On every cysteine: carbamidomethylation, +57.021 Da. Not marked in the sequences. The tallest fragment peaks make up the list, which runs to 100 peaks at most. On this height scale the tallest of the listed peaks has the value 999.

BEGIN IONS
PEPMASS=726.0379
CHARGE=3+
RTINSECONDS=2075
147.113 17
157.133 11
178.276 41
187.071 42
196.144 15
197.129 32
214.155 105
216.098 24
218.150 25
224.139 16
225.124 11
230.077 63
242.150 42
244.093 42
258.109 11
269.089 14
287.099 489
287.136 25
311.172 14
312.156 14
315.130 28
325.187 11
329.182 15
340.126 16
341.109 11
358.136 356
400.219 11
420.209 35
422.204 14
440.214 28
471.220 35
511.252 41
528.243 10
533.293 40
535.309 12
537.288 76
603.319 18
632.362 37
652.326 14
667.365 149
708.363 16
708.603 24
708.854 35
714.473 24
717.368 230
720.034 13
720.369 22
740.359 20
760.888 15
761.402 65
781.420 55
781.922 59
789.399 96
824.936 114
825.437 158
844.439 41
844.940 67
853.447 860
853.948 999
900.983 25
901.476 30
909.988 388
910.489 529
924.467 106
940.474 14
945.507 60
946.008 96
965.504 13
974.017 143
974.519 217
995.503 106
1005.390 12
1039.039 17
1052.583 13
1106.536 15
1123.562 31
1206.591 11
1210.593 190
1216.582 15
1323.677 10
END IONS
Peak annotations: 147.113 -> y1 +K | 218.150 -> y2 +A | 714.473 -> y6 | 535.309 -> y9^2 +PEE | 667.365 -> y11^2 +YT | 781.420 -> y13^2 +LD | 824.936 -> y14^2 +S | 853.447 -> y15^2 +G | 909.988 -> y16^2 +I | 945.507 -> y17^2 +A | 974.017 -> y18^2 +G | 230.077 -> b2 +(carb)-GE | 287.099 -> b3 +G | 358.136 -> b4 +A | 471.220 -> b5 +I | 528.243 -> b6 +G | 1052.583 -> y9-17 | 844.439 -> y15-18^2 | 844.940 -> y15-17^2 | 900.983 -> y16-18^2 | 901.476 -> y16-17^2 | 965.504 -> y18-17^2 | 269.089 -> b3-18 | 340.126 -> b4-18 | 720.034 -> prec-18^3 | 720.369 -> prec-17^3 | 187.071 -> int. EG | 242.150 -> int. GAI | 258.109 -> int. EGA | 329.182 -> int. AIGS | 781.922 -> y13^2 isotope | 825.437 -> y14^2 isotope | 853.948 -> y15^2 isotope | 910.489 -> y16^2 isotope | 946.008 -> y17^2 isotope | 974.519 -> y18^2 isotope
Sequences that fit:
* (carb)-GEGAIGSLDYTPEERRALAK [strong]
Mass error: -0.1 ppm
Bonds covered: 11 of 19
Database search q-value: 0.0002
Precursor neutral mass: 2175.092 Da
Stretches of unproven order: G1-E2, L8-D9, Y10-T11, P12-E14, R15-L18

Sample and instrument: The study covers Homo sapiens and Mus musculus. The sample: genotype: JMJD5 wild type. Digestion was done with trypsin. Fragment spectra were generated by HCD and measured on Orbitrap Fusion Lumos.